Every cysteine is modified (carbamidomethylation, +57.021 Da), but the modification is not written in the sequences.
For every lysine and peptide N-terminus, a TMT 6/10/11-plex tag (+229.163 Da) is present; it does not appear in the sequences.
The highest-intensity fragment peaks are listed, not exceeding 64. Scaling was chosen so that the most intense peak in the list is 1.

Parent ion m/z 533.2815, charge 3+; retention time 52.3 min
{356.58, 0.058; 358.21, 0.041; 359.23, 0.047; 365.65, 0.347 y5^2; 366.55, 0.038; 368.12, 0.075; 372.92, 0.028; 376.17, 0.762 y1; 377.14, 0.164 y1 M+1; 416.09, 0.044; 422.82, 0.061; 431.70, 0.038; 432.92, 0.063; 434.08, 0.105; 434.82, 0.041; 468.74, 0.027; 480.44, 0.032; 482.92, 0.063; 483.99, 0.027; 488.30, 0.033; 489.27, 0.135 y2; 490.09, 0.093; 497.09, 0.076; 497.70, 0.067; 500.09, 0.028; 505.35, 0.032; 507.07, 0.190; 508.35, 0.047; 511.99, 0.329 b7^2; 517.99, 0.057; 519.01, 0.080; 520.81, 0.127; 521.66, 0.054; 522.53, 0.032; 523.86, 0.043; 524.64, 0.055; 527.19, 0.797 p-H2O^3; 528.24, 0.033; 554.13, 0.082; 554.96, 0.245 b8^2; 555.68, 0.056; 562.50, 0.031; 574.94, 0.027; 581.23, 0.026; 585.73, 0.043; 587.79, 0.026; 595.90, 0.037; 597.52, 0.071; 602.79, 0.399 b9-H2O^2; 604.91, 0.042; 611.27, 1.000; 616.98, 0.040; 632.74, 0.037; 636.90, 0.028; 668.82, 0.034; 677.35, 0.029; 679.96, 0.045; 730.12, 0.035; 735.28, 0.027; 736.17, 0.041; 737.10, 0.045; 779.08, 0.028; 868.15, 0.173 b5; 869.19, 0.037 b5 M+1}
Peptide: ESCFDPGSIK, high
Modified residues: only the fixed ones; Molecular formula: C64[13C]8H114N14[15N]2O22S; Mass error: +0.2 ppm; Matched intensity: 48%; Bonds covered: 4 of 9; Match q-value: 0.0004; From protein: CUB and Sushi multiple domains 2 (Csmd2, V9GX34); Protein positions: 1601-1610; Order not fixed by the main ion series: E1-D5, P6-G7

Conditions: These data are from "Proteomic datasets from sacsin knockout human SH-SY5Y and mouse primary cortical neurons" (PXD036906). The biological material was derived from Mus musculus. Digestion protease: trypsin. MS2 fragmentation method: CID. Expect fragment mass errors of up to 0.5 m/z.